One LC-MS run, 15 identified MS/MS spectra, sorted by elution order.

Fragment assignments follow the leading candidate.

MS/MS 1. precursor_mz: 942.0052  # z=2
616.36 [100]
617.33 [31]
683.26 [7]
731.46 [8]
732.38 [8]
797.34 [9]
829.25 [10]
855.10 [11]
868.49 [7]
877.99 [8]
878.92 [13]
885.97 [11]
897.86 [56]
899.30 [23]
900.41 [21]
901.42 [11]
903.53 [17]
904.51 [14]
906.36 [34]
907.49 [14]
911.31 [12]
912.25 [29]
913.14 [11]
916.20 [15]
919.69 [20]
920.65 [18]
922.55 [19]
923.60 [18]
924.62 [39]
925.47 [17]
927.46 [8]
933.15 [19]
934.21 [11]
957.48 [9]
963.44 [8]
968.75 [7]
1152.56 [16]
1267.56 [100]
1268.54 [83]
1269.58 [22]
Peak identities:
- 616.36: y5
- 617.33: y5 M+1
- 683.26: b6
- 731.46: y6
- 855.10: b15++
- 906.36: y15++
- 933.15: prec-H2O++
- 957.48: y8
- 1152.56: b10
- 1267.56: b11
- 1268.54: b11 M+1
ID: AHVTHHSRPEDKVTLR (confidence 90%)

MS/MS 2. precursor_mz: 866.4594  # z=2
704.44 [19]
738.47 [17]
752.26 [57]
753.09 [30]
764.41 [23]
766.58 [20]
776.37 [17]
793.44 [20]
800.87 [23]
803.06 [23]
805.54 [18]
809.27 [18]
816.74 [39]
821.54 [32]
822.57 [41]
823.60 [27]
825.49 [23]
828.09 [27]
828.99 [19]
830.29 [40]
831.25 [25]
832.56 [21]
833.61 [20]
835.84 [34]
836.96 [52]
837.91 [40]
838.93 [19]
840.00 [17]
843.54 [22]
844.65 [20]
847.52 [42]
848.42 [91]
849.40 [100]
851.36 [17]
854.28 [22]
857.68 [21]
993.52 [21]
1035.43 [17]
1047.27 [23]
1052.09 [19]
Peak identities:
- 825.49: b7
- 857.68: prec-H2O++
- 1035.43: y9
ID: VLELNKKQESEDTAK (confidence 90%)

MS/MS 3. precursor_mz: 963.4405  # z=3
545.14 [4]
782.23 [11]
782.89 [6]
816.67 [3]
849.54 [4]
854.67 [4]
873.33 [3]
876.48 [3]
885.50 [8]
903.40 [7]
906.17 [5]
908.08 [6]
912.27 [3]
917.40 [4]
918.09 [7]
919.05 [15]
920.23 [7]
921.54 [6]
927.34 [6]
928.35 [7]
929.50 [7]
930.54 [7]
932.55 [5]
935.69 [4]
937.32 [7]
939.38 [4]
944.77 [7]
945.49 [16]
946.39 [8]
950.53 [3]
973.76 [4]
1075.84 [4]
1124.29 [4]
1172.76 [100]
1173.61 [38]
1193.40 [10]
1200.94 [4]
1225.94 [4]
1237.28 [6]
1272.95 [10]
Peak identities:
- 545.14: b5
- 782.23: b16++ or y22+++
- 903.40: b18++
- 1124.29: y21++
- 1172.76: y22++
- 1237.28: y23++
- 1272.95: y24++
ID: SEQAEPPAAADTHEAGDQNEAEKSHLR (confidence 90%)

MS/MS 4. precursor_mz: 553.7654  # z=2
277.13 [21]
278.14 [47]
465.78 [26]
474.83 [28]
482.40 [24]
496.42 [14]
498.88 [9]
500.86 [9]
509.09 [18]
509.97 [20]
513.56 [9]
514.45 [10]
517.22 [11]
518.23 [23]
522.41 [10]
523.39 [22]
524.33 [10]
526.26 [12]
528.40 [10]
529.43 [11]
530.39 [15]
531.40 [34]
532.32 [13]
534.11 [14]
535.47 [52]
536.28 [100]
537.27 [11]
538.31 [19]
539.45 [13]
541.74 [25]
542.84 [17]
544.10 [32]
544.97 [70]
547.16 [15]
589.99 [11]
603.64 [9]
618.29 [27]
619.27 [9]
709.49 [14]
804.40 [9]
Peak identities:
- 474.83: y10++
- 518.23: y11++ or a6
- 544.97: prec-H2O++
- 618.29: y7
- 619.27: y7 M+1
- 804.40: y8
ID: ASSGWGNATAGK (confidence 90%)

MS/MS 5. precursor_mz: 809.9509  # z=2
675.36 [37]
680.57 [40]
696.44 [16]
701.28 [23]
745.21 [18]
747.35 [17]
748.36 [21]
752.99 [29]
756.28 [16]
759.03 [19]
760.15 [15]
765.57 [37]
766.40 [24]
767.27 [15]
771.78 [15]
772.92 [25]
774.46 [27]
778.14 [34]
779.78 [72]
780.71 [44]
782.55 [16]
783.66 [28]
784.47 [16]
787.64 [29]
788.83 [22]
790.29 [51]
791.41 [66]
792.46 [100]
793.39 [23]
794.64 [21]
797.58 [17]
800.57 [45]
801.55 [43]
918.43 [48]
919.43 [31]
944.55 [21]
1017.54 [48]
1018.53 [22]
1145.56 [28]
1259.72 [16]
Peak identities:
- 675.36: y6
- 680.57: y12++
- 701.28: b6
- 790.29: y7
- 800.57: prec-H2O++
- 918.43: y8
- 919.43: y8 M+1
- 944.55: b8
- 1017.54: y9
- 1018.53: y9 M+1
- 1145.56: y10
ID: MKTLQVKDQAVTTR (confidence 90%)

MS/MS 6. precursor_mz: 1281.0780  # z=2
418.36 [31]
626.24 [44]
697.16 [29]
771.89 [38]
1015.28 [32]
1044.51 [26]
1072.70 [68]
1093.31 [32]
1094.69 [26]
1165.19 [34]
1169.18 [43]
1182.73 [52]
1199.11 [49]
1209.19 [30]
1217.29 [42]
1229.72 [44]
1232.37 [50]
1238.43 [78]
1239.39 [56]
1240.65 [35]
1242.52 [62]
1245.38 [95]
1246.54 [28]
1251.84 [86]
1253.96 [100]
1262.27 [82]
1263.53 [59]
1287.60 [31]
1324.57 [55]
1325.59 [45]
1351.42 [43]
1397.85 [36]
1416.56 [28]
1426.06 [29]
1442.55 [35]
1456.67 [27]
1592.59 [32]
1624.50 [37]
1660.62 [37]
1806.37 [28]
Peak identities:
- 418.36: y4
- 626.24: b6
- 697.16: b7
- 1072.70: b20++
- 1238.43: y11
- 1239.39: y11 M+1
ID: AVGRLEAVSHTSDMHC(+57.02)GYGDSPSK (confidence 90%)

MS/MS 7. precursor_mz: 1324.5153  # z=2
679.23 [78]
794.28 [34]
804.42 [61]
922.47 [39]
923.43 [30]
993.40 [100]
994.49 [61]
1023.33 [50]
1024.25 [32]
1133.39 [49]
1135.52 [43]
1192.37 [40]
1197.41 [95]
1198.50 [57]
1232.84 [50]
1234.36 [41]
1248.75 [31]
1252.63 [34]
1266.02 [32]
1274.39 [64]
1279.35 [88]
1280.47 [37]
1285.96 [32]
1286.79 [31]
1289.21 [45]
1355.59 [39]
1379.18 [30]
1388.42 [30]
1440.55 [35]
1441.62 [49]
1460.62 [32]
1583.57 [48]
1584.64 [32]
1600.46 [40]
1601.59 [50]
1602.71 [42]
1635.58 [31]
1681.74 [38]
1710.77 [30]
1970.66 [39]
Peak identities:
- 679.23: y5
- 794.28: y6
- 922.47: y8
- 993.40: y9
- 994.49: y9 M+1
- 1023.33: y18++
- 1197.41: y11
- 1198.50: y11 M+1
- 1440.55: y13
- 1600.46: y14
- 1601.59: y14 M+1
ID: GQC(+57.02)EEGQC(+57.02)VC(+57.02)NEGFAGADC(+57.02)SEKR (confidence 90%)

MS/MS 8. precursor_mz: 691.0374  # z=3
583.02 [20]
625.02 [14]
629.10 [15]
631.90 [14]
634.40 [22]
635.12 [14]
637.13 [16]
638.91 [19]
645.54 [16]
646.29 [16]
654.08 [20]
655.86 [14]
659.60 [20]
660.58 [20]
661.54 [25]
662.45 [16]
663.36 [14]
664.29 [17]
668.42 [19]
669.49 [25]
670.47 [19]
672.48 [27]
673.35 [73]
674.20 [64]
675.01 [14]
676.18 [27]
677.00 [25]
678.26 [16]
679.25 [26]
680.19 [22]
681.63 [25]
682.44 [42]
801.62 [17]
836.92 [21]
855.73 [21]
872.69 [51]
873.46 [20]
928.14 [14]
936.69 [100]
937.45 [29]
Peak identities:
- 682.44: b7
- 801.62: y13++
- 836.92: y14++
- 872.69: y15++ or y7
- 936.69: y16++
ID: AKQAAVLMEQERQQEIAK (confidence 90%)

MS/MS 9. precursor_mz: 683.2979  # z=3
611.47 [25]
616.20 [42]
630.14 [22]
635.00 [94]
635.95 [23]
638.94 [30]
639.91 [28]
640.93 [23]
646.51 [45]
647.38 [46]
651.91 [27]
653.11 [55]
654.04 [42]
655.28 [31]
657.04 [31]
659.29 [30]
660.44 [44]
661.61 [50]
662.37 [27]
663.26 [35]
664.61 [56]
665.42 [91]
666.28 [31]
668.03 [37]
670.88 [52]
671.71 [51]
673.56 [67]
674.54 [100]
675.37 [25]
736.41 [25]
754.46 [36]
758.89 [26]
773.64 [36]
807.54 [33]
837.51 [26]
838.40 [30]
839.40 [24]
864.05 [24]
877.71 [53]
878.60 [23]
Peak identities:
- 657.04: b14++
- 673.56: y13++
- 736.41: y7
- 758.89: y16++
- 807.54: y8
- 864.05: y18++
ID: AYSPLGGGAGSYC(+57.02)ASSNADSR (confidence 90%)

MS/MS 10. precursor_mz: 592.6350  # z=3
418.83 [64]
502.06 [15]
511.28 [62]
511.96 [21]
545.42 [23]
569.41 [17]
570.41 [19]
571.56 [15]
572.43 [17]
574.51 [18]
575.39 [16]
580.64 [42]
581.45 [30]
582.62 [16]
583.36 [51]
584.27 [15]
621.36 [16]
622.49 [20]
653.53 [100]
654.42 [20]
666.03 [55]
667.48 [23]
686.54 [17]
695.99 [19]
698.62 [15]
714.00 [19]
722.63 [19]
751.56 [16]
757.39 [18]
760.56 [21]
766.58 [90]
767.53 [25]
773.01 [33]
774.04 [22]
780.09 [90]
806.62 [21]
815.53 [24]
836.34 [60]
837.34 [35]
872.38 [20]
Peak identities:
- 569.41: y4
- 570.41: y10++
- 667.48: y12++
- 695.99: y13++
- 722.63: b14++
- 757.39: y6
- 760.56: y14++
- 815.53: b15++ or y15-H2O++
- 872.38: y7
ID: QKEGPPPAVDGMHVWK (confidence 99%)

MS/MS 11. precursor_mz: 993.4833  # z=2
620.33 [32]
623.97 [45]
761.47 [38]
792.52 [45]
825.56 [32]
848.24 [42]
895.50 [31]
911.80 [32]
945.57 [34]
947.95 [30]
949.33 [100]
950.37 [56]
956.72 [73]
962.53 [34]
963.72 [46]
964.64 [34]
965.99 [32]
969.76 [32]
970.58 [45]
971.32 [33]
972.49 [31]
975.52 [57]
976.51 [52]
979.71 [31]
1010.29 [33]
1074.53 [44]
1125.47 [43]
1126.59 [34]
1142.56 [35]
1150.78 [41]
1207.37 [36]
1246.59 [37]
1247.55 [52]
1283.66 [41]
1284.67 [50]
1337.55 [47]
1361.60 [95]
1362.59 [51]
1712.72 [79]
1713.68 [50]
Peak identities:
- 761.47: y6
- 848.24: y7
- 962.53: y8
- 1125.47: y9
- 1126.59: y9 M+1
- 1283.66: y11
- 1712.72: b16
ID: TGNITSEGTYNSPFKDVR (confidence 90%)

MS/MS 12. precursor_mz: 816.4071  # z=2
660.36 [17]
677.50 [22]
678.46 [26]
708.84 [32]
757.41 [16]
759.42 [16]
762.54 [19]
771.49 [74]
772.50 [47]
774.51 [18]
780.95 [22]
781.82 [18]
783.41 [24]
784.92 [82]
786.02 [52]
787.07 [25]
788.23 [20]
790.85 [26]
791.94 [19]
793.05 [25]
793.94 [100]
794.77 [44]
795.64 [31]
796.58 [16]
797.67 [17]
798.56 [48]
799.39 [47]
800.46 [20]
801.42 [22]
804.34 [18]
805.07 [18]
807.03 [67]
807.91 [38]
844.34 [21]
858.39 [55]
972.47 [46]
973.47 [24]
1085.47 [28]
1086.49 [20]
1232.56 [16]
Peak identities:
- 660.36: b6
- 757.41: b7-NH3
- 771.49: y6
- 772.50: y6 M+1
- 774.51: b7
- 780.95: y13++
- 807.03: prec-H2O++
- 844.34: b8-NH3
- 858.39: y7
- 972.47: y8
- 973.47: y8 M+1
- 1085.47: y9
- 1086.49: y9 M+1
- 1232.56: y10
ID: AQEAFLNSPLQEER (confidence 90%)

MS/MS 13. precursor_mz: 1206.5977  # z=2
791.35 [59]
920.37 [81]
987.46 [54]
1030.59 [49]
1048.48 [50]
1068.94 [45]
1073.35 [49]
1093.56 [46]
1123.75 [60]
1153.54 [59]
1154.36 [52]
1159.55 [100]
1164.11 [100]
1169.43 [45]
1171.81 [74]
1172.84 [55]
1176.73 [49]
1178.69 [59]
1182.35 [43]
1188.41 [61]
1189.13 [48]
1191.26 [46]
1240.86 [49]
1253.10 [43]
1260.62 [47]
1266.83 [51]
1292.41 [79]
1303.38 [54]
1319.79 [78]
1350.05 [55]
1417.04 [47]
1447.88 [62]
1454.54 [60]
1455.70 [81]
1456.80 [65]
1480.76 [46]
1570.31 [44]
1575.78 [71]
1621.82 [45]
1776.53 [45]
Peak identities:
- 791.35: y7
- 920.37: y8
- 1048.48: y9
- 1093.56: b9
- 1319.79: y12
- 1447.88: y13
- 1575.78: y14
- 1621.82: b14
ID: YLEC(+57.02)SALQQDGVKEVFAEAVR (confidence 90%)

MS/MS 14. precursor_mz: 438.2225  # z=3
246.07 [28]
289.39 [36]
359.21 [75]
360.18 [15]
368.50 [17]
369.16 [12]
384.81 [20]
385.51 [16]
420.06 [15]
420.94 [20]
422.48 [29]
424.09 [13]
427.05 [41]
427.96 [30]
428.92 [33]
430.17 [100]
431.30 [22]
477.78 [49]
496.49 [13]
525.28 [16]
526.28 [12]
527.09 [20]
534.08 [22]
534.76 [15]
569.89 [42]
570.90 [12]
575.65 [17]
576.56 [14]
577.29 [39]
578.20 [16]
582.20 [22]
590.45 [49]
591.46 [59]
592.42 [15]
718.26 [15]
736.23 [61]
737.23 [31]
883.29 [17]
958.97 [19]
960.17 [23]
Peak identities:
- 246.07: y2
- 289.39: y5++
- 359.21: y3
- 360.18: y3 M+1
- 368.50: b7++
- 430.17: y4
- 431.30: y4 M+1
- 477.78: b9++
- 496.49: y9++
- 525.28: b10-H2O++
- 534.08: b10++
- 569.89: y10++ or b11++
- 577.29: y5
- 578.20: y5 M+1
- 718.26: b7-H2O
- 736.23: b7
- 737.23: b7 M+1
- 883.29: b8
ID: SSFIDDAFALAR (confidence 99%)

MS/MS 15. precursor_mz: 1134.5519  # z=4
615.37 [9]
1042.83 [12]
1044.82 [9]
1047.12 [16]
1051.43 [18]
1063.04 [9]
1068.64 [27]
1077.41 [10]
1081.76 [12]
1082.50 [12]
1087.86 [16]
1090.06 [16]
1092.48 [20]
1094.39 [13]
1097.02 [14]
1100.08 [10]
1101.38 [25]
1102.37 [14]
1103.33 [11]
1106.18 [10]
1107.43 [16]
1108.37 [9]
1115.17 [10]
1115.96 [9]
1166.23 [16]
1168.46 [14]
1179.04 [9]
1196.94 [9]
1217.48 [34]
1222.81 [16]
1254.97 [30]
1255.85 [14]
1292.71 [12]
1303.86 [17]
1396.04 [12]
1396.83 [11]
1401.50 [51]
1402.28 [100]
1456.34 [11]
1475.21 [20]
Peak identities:
- 615.37: y5
- 1042.83: b26+++
- 1047.12: b18++
- 1168.46: b20++
- 1217.48: b11
- 1254.97: y30+++
- 1303.86: y20++
- 1401.50: y34+++
ID: IGYPDDIISNENKLNNEYLELNYREDEYFENIIQNLK (confidence 90%)

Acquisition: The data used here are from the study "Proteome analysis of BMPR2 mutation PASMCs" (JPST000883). Organism: Mus musculus. Conditions of this sample: material: pulmonary artery smooth muscle cells; genotype: BMPR2 mutant, PERK conditional knockout; treatment: hypoxia. For digestion, trypsin was used. Source instrument: Orbitrap Fusion ETD. Fragments were measured at unit resolution, so match them within 0.5 m/z.